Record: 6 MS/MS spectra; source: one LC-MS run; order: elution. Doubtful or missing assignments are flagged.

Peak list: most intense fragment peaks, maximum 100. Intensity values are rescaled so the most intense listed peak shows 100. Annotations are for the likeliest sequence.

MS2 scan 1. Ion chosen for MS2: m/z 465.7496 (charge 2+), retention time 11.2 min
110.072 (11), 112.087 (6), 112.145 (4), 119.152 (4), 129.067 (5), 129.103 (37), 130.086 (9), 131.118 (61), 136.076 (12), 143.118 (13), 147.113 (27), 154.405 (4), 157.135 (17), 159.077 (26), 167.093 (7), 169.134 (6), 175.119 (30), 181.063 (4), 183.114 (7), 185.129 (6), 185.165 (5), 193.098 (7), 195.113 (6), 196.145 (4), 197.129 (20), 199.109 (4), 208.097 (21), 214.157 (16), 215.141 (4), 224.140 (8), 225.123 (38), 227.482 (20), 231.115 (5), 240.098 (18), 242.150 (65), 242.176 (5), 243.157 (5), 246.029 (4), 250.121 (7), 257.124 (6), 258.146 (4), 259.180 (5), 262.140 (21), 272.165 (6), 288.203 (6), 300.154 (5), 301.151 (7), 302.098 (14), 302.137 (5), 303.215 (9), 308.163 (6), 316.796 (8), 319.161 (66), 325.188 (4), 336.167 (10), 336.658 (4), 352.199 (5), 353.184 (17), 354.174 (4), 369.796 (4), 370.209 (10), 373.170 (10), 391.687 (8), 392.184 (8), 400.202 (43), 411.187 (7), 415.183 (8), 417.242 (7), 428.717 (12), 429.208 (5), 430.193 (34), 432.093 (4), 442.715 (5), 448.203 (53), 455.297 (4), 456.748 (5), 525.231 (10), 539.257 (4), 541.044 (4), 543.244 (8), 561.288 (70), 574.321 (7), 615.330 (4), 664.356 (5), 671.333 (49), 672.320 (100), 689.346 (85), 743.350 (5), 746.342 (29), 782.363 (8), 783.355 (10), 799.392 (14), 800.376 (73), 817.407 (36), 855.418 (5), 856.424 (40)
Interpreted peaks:
ion	m/z
y1	147.113
y2	319.161
y3	448.203
y4	561.288
y5	689.346
y6	817.407
b2	242.150
b3	370.209
y1-H2O	129.103
y1-NH3	130.086
y2-H2O	301.151
y2-NH3	302.137
y3-H2O	430.193
y5-H2O	671.333
y5-NH3	672.320
y6-H2O	799.392
y6-NH3	800.376
y6-H2O++	400.202
b2-H2O	224.140
b2-NH3	225.123
b3-H2O	352.199
b3-NH3	353.184
a2	214.157
internal QQ	257.124
internal ED[Carbamidomethyl]	302.098
internal LED[Carbamidomethyl]	415.183
internal QLED[Carbamidomethyl]	543.244
Peptide candidates:
#1 LQQLED[Carbamidomethyl]K (confidence 75%)

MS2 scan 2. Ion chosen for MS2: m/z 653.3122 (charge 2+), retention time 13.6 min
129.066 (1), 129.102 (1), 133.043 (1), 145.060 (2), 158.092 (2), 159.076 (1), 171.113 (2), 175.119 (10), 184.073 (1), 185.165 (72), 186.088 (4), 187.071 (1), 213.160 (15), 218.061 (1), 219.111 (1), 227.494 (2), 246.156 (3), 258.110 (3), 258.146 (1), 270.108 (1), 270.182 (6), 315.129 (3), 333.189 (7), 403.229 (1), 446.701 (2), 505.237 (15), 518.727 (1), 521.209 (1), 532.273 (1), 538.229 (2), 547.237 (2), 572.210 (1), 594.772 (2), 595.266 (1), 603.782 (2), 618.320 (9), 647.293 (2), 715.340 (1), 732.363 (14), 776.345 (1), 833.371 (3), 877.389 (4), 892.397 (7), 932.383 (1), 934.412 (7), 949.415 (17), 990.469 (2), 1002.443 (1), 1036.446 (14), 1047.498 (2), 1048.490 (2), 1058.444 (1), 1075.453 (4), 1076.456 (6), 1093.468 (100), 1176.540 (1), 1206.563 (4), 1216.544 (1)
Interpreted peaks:
ion	m/z
y1	175.119
y2	246.156
y3	333.189
y4	505.237
y5	618.320
y6	732.363
y7	892.397
y7++	446.701
y8	949.415
y9	1036.446
y9++	518.727
y10	1093.468
y10++	547.237
y11	1206.563
y11++	603.782
b2	213.160
b3	270.182
y1-NH3	158.092
y6-NH3	715.340
y8-NH3	932.383
y10-H2O	1075.453
y10-H2O++	538.229
y11-H2O++	594.772
y11-NH3++	595.266
a2	185.165
internal GS	145.060
internal SA	159.076
internal IG	171.113
internal GC[Carbamidomethyl]	218.061
internal IGS	258.146
immonium C(cam)	133.043
y10-H2O M+1	1076.456
Peptide candidates:
#1 VIGSGC[Carbamidomethyl]NLD[Carbamidomethyl]SAR (confidence 90%)
Molecular formula: C51H88N18O20S | Cleavages seen: 11 of 11 | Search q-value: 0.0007 | Order not fixed by the main ion series: none

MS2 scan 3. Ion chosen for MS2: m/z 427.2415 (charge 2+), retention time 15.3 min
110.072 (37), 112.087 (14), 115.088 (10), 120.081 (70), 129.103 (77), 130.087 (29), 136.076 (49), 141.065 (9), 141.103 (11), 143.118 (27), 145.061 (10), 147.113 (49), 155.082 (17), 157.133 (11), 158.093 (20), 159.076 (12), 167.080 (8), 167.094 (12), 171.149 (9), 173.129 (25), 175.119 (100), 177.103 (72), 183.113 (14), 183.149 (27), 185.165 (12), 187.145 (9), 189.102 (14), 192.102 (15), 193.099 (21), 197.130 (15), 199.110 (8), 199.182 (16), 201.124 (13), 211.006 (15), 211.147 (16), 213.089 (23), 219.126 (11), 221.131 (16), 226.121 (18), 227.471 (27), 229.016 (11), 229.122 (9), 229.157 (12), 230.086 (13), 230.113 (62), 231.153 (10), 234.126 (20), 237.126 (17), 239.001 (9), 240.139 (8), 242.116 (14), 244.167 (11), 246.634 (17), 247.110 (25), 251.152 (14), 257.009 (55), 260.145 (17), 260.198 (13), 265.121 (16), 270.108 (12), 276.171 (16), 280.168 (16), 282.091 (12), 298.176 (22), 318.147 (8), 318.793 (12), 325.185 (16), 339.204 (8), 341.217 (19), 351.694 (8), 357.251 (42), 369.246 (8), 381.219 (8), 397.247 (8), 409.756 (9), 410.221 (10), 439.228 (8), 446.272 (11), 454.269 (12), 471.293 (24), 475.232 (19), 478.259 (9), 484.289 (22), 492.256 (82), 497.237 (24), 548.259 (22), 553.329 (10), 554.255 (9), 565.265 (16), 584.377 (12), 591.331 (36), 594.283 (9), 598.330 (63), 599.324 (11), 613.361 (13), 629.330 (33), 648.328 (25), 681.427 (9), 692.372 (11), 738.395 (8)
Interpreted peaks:
ion	m/z
y1	147.113
y2	260.198
y3	357.251
y4	471.293
y5	584.377
y6	681.427
y6++	341.217
b2	270.108
b4	497.237
b5	594.283
y1-H2O	129.103
y1-NH3	130.087
y4-NH3	454.269
a1	145.061
a2	242.116
Peptide candidates:
#1 D[Carbamidomethyl]PLNPIK (confidence 20%)
#2 [Carbamidomethyl]-DPLNPIK (confidence 20%)
Positional isomers that this scan does not fully resolve.

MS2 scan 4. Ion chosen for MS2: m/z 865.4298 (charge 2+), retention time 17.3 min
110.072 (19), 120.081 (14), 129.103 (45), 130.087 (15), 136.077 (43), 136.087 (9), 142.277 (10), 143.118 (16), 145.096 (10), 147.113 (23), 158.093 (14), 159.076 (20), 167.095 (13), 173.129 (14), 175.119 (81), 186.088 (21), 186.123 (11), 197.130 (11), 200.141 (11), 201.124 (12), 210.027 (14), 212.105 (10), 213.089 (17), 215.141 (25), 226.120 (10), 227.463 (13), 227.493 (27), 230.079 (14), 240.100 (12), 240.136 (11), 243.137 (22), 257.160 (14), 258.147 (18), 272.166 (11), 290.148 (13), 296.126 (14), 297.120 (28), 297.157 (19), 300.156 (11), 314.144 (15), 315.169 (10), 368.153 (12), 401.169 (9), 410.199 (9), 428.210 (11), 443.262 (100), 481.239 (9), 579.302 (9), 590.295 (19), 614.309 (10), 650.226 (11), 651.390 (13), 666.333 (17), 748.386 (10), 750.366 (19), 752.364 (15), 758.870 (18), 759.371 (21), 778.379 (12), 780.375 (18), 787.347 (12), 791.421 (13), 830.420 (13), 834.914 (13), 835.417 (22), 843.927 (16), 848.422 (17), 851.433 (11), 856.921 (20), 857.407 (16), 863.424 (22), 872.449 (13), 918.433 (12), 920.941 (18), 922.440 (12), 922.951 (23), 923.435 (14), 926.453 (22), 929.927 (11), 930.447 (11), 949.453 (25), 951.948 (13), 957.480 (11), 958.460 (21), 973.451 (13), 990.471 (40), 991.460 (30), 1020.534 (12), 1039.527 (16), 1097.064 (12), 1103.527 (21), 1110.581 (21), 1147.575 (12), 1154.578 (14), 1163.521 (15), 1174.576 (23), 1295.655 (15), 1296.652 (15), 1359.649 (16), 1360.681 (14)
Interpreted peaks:
ion	m/z
y1	147.113
y4	443.262
y5	590.295
y8	990.471
y9	1103.527
y10	1174.576
y12	1359.649
b2	243.137
b4	428.210
y1-H2O	129.103
y1-NH3	130.087
y2-H2O	257.160
y2-NH3	258.147
y7-H2O	857.407
y8-CH4SO	926.453
y10-CH4SO	1110.581
y12-CH4SO	1295.655
b4-H2O	410.199
a2	215.141
p-NH3++	856.921
internal PAQ	297.157
internal AID	300.156
internal QGQ	314.144
internal IDD[Carbamidomethyl]	401.169
y12-CH4SO M+1	1296.652
Peptide candidates:
#1 LEQGQAIDD[Carbamidomethyl]LM[Oxidation]PAQK (confidence 35%)
#2 LEQGQAID[Carbamidomethyl]DLM[Oxidation]PAQK (confidence 35%)
Positional isomers that this scan does not fully resolve.

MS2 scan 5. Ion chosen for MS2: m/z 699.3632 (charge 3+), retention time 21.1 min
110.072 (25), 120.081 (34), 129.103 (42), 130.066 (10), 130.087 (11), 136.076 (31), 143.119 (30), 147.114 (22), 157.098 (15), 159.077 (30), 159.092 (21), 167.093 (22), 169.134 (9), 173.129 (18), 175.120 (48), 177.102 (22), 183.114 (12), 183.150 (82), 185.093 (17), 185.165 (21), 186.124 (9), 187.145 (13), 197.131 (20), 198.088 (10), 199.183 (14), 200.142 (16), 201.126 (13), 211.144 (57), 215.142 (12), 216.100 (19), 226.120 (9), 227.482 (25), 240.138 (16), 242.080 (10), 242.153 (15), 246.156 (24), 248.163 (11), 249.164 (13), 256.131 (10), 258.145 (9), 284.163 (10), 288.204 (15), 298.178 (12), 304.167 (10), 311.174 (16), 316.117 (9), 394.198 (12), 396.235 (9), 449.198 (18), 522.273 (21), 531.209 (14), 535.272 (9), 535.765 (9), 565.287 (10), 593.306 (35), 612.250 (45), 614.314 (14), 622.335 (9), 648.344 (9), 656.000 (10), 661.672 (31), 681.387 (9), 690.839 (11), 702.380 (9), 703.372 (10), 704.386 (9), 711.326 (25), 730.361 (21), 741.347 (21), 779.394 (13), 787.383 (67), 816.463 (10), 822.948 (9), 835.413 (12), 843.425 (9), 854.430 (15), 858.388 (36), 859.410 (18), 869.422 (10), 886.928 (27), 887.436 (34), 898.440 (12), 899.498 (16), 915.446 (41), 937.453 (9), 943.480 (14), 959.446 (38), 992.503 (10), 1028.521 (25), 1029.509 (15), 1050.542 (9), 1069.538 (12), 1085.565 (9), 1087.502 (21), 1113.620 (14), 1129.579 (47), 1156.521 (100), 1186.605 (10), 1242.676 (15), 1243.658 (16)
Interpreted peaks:
ion	m/z
y1	175.120
y2	246.156
y4	522.273
y5	593.306
y6	730.361
y7	787.383
y7++	394.198
y8	915.446
y9	1028.521
y10	1129.579
y10++	565.287
y11	1242.676
y13++	779.394
y14++	843.425
y15++	886.928
y16++	943.480
y17+++	661.672
b2	211.144
b7	854.430
b9-H2O	1050.542
a2	183.150
internal PLS	298.178
internal SQEE[Carbamidomethyl]	531.209
internal PLSQEE[Carbamidomethyl]	741.347
immonium H	110.072
immonium F	120.081
y15++ M+1	887.436
Peptide candidates:
#1 IPLSQEE[Carbamidomethyl]ITLQGHAFEAR (confidence 35%)
#2 IPLSQE[Carbamidomethyl]EITLQGHAFEAR (confidence 35%)
Positional isomers that this scan does not fully resolve.

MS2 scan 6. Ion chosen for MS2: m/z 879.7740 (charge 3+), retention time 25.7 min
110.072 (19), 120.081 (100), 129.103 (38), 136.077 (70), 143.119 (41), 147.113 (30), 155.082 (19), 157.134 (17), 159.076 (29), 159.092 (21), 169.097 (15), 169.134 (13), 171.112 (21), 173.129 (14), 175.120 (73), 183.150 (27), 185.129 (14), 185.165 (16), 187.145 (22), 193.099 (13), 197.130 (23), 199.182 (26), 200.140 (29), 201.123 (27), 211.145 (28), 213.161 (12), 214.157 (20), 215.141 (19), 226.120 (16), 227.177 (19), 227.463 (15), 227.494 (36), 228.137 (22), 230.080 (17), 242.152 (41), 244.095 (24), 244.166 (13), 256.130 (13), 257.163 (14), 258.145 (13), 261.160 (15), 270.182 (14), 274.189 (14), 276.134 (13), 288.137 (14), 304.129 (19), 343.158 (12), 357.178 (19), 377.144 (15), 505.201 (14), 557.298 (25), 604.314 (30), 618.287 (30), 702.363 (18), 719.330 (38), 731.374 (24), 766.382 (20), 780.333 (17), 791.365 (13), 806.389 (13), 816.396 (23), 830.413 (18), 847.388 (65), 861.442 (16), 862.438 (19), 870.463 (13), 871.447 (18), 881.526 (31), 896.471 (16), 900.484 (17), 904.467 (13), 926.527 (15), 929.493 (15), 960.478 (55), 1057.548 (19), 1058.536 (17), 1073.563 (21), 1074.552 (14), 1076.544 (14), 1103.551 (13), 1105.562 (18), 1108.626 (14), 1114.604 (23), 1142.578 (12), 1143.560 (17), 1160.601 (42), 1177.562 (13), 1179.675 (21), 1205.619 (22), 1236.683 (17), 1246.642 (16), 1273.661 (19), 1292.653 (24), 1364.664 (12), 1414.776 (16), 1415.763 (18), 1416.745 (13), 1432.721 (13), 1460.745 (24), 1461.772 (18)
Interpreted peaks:
ion	m/z
y1	175.120
y2	274.189
y5	604.314
y6	719.330
y7	847.388
y8	960.478
y9	1073.563
y10	1160.601
y11	1273.661
b2	230.080
b3	377.144
b4	505.201
b5	618.287
b6	731.374
b12	1364.664
y2-NH3	257.163
y10-H2O	1142.578
y10-NH3	1143.560
y19-NH3++	1058.536
internal IQD	357.178
immonium F	120.081
immonium Y	136.077
Peptide candidates:
#1 NDFQLIGIQDGYLSLLQDSGE[Carbamidomethyl]VR (confidence 65%)
#2 NDFQLIGIQDGYLSLLQD[Carbamidomethyl]SGEVR (confidence 10%)
Positional isomers that this scan does not fully resolve.

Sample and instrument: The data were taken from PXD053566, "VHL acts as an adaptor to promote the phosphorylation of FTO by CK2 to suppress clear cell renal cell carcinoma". In terms of species, the sample is from Homo sapiens. The study asks how loss of the VHL E3 ligase drives clear cell renal cell carcinoma, and proposes that VHL binds the m6A demethylase FTO and acts as an adaptor for CK2 phosphorylation of FTO. Two proteomics runs are deposited, likely from interaction or phosphorylation analysis of cultured cells. enzyme=trypsin. Acquisition: HCD on Q Exactive HF.